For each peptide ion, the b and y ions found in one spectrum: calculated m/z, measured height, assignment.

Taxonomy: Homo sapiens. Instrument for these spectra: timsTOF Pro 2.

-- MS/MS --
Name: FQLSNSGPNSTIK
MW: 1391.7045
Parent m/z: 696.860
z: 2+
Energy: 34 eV
mass/charge|Height %|label
276.134|100|b2
361.245|32|y3
389.218|61|b3
448.277|42|y4
476.250|49|b4
590.293|19|b5
659.372|30|y6
716.394|45|y7
734.347|16|b7
803.426|35|y8
917.469|18|y9
1004.501|55|y10
1117.585|19|y11
1133.522|26|b11

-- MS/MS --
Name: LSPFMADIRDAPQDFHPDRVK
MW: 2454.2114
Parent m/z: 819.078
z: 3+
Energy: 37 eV
mass/charge|Height %|label
201.123|24|b2
298.176|100|b3
376.214|45|y6²⁺
402.282|62|y3
445.245|12|b4
449.748|69|y7²⁺
507.262|11|y8²⁺
614.362|89|y5
619.817|64|y10²⁺
655.336|70|y11²⁺
712.849|55|y12²⁺
751.421|11|y6
762.349|29|b7
790.900|52|y13²⁺
847.442|59|y14²⁺
852.906|67|b15²⁺
898.489|57|y7
921.436|59|b16²⁺
940.474|55|y16²⁺
1005.994|11|y17²⁺
1013.516|13|y8
1079.529|37|y18²⁺
1128.055|68|y19²⁺
1146.561|44|b10
1155.060|11|b20²⁺
1171.571|34|y20²⁺
1217.598|66|b11
1238.628|23|y10
1309.665|11|y11
1557.737|25|b14

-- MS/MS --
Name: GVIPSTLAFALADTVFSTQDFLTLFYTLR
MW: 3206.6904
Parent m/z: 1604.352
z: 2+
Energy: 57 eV
mass/charge|Height %|label
288.203|53|y2
552.314|33|y4
699.382|17|y5
739.435|35|b8
1026.598|100|y8
1141.662|17|b12
1173.667|20|y9
1604.832|20|y13

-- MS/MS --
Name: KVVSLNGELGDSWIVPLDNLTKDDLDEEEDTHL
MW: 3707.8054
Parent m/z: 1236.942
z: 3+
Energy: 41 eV
mass/charge|Height %|label
269.161|49|y2
370.208|12|y3
614.278|15|y5
693.357|52|b13²⁺
872.363|59|y7
893.903|49|y15²⁺
1056.484|47|y18²⁺
1106.019|32|y19²⁺
1190.150|100|b22²⁺
1559.671|12|y13
1670.309|33|b30²⁺
1691.794|27|y30²⁺

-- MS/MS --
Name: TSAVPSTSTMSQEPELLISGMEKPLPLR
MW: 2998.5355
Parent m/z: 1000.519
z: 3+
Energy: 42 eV
mass/charge|Height %|label
260.124|95|b3
359.193|52|b4
456.245|14|b5
595.393|14|y5
620.858|46|y11²⁺
644.325|27|b7
677.400|52|y12²⁺
832.405|35|b9
911.511|21|y16²⁺
1019.056|100|y18²⁺
1040.592|36|y9
1084.576|30|y19²⁺
1135.100|50|y20²⁺
1178.616|64|y21²⁺
1229.140|32|y22²⁺
1272.656|43|y23²⁺
1321.182|62|y24²⁺
1353.792|27|y12
1692.972|30|y15

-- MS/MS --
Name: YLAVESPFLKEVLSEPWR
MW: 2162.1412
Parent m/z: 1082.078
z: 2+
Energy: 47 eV
mass/charge|Height %|label
277.155|32|b2
348.192|22|b3
447.260|38|b4
458.251|92|y3
576.303|48|b5
663.335|44|b6
674.326|16|y5
1015.521|100|y8
1277.678|16|b11
1376.746|63|b12
1500.821|71|y12
1587.853|19|y13

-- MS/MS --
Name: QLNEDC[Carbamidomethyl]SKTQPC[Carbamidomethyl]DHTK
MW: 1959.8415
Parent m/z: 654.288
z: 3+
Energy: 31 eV
mass/charge|Height %|label
385.219|22|y3
500.246|43|y4
538.737|100|b9²⁺
600.262|36|b5
660.277|37|y5
681.300|49|y11²⁺
738.814|57|y12²⁺
757.330|36|y6
803.335|47|y13²⁺
860.357|44|y14²⁺
916.899|33|y15²⁺
986.436|35|y8
1114.531|79|y9

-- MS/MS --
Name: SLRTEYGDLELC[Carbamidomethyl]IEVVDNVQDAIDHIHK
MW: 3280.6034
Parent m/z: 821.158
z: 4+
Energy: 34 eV
mass/charge|Height %|label
284.172|9|y2
357.224|9|b3
397.256|49|y3
404.203|23|b7²⁺
458.272|25|b4
461.717|10|b8²⁺
518.259|93|b9²⁺
534.315|41|y4
582.780|49|b10²⁺
587.315|45|b5
588.312|41|y10²⁺
639.322|42|b11²⁺
645.333|37|y11²⁺
649.342|50|y5
702.847|87|y12²⁺
719.338|39|b12²⁺
750.378|11|b6
752.381|36|y13²⁺
762.426|9|y6
775.880|34|b13²⁺
801.915|100|y14²⁺
807.400|41|b7
833.463|65|y7
840.401|20|b14²⁺
866.437|63|y15²⁺
922.427|34|b8
922.979|80|y16²⁺
939.469|22|b16²⁺
1002.994|57|y17²⁺
1035.510|49|b9
1059.536|41|y18²⁺
1076.548|21|y9
1124.057|20|y19²⁺
1164.553|36|b10
1167.568|36|b20²⁺
1277.637|39|b11
1289.660|25|y11
1404.687|50|y12
1437.668|9|b12

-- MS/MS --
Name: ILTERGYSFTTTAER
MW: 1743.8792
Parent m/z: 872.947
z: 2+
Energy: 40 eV
mass/charge|Height %|label
476.246|61|y4
912.442|100|y8
920.484|77|b8
1067.552|17|b9
1075.505|31|y9
1132.527|67|y10
1168.600|81|b10
1370.695|81|b12

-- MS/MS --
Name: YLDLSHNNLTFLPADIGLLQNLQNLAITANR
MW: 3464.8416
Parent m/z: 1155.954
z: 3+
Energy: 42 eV
mass/charge|Height %|label
360.199|100|y3
461.247|60|y4
574.331|11|y5
645.368|43|y6
819.968|51|y15²⁺
999.520|12|b18²⁺
1000.553|26|y9
1018.068|67|y19²⁺
1056.062|11|b19²⁺
1070.526|24|b9
1120.092|23|b20²⁺
1171.574|28|b10
1177.113|22|b21²⁺
1227.680|12|y11
1233.655|58|b22²⁺
1411.248|22|b25²⁺
1431.727|37|b12
1446.766|26|b26²⁺
1481.299|43|y27²⁺
1503.308|32|b27²⁺
1553.832|58|b28²⁺
1646.372|45|b30²⁺

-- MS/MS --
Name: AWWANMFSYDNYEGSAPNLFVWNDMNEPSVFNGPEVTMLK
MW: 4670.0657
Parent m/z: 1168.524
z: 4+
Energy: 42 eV
mass/charge|Height %|label
258.124|14|b2
409.228|16|y7²⁺
515.240|28|b4
709.871|52|y13²⁺
760.324|46|b6
774.392|59|y14²⁺
817.449|67|y7
874.470|65|y8
907.392|28|b7
988.513|31|y9
1104.509|14|y19²⁺
1135.582|44|y10
1154.043|12|y20²⁺
1341.141|100|y23²⁺
1389.667|32|y24²⁺
1549.620|14|b12
1678.663|14|b13

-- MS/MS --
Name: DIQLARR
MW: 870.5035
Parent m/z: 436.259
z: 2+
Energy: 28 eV
mass/charge|Height %|label
229.118|54|b2
357.177|100|b3
402.257|86|y3
470.261|13|b4
515.341|63|y4
541.298|12|b5
643.400|66|y5
697.399|63|b6
756.484|30|y6